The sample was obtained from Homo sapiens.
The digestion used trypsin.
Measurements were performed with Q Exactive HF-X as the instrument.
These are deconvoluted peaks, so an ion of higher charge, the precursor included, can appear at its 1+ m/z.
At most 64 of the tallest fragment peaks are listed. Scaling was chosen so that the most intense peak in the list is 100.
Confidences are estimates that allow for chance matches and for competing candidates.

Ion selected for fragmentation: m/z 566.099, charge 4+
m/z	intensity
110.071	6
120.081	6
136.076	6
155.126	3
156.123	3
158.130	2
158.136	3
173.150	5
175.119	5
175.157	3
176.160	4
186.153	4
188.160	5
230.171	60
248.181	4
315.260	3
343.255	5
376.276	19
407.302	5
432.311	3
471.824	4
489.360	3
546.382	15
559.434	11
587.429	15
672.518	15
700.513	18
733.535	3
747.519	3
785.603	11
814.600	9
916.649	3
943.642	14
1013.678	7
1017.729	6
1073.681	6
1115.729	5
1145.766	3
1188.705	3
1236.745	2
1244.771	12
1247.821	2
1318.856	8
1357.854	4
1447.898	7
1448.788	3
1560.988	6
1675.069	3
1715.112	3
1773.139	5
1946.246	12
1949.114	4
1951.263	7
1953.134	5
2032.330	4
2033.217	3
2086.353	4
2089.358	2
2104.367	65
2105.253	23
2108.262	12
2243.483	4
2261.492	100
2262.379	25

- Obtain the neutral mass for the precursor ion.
  2260.367 Da, found by subtracting 1.00728 from the m/z and multiplying the difference by 4.

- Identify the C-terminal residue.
  K, lysine.

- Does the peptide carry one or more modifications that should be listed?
  Yes, it has a TMT 6/10/11-plex tag on the N-terminus, a TMT 6/10/11-plex tag on K2, a TMT 6/10/11-plex tag on K9 and a TMT 6/10/11-plex tag on K10.

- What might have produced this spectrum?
  (tmt)-LK(tmt)IMEYYEK(tmt)K(tmt) (very strong)

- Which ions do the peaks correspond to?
  376.28 = y(1) +K(tmt), 733.54 = y(2) +K(tmt), 1188.71 = y(5) +YYE, 1448.79 = y(7) +ME, 343.26 = b(1) +(tmt)-L, 700.51 = b(2) +K(tmt), 407.30 = b(3)²⁺ +I, 1073.68 = b(5) +ME, 1236.75 = b(6) +Y, 315.26 = a(1), 672.52 = a(2), 785.60 = a(3), 136.08 = imm(Y), 230.17 = cleaved tag

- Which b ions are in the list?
  b1, b2, b3, b5 and b6.